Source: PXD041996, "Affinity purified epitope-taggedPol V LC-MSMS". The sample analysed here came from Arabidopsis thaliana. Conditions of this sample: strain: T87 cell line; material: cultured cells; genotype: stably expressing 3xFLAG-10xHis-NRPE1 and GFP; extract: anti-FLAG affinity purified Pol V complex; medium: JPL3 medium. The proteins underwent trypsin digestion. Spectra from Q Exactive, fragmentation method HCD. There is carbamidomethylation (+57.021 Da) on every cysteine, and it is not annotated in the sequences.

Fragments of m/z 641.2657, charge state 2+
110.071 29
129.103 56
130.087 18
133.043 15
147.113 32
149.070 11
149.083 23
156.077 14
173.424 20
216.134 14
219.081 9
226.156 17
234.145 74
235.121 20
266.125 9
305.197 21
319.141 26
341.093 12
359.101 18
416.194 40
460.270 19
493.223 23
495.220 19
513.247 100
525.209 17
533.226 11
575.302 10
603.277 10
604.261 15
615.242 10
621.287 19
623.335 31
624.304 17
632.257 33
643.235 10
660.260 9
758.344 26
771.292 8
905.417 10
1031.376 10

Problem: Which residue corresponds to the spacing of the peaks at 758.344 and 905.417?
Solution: The residue mass of phenylalanine (F) is 147.068, which matches the gap of 147.073.

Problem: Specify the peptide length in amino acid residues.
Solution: Peptide length = 11 residues.

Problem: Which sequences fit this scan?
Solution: ESCFHQSGDSK
Assignment confidence: high, 99%

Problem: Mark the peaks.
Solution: imm(H) 110.071 | y1-H2O 129.103 | y1-NH3 130.087 | imm(C(cam)) 133.043 | y1 147.113 | y2-H2O 216.134 | y2 234.145 | b3-H2O 359.101 | y5 493.223 | y9++ 533.226 | y6-H2O 603.277 | y6-NH3 604.261 | y6 621.287 | p-H2O++ 632.257 | b5-H2O 643.235 | y7 758.344 | b6-H2O 771.292 | y8 905.417

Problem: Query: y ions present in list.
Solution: y1, y2, y5, y6, y7, y8 and y9.